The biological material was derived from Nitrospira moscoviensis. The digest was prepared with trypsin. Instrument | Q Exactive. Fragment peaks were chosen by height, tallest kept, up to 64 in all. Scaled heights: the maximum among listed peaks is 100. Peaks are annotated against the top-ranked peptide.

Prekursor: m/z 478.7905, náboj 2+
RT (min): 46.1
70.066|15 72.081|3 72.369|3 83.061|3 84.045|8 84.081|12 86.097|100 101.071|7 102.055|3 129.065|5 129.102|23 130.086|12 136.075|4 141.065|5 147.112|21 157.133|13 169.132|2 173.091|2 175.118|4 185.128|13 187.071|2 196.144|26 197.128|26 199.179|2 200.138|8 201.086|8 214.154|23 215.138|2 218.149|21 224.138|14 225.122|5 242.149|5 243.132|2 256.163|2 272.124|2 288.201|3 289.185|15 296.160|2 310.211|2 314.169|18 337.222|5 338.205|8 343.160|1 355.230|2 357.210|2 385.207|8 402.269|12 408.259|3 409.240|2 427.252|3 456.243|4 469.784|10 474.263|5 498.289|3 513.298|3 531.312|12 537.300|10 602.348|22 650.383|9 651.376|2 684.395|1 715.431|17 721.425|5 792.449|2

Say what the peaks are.
y(1) +K = 147.11, y(2) +A = 218.15, y(3) +A = 289.19, y(4) +L = 402.27, y(5) +E = 531.31, y(6) +A = 602.35, y(7) +L = 715.43, b(2) +QL = 242.15, b(3) +L = 355.23, y(1)-18 = 129.10, y(1)-17 = 130.09, y(2)-18 = 200.14, y(5)-18 = 513.30, b(2)-18 = 224.14, b(2)-17 = 225.12, b(3)-18 = 337.22, b(3)-17 = 338.21, b(4)-18 = 408.26, b(4)-17 = 409.24, b(5)-18 = 537.30, b(6)-18 = 650.38, b(7)-18 = 721.43, a(1) = 101.07, a(2) = 214.15, precursor-18^2+ = 469.78, internal LA-28 = 157.13, internal AE-28 = 173.09, internal LA = 185.13, internal AE = 201.09, internal EL-28 = 215.14, internal EL = 243.13, internal LAA = 256.16, internal LAE-18 = 296.16, internal LAE = 314.17, internal AELA = 385.21, internal LLAE = 427.25, Imm-E-18 = 84.05, Imm-K-17 = 84.08, Imm-L/I = 86.10, Imm-E = 102.06

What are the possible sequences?
1. QLLAELAAK (confidence 0.99)

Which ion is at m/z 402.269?
m/z 402.269 corresponds to y(4), i.e. the last 4 residues (LAAK), charge 1+.

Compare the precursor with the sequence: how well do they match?
The computed m/z is 478.7924; the error is therefore -4.0 ppm.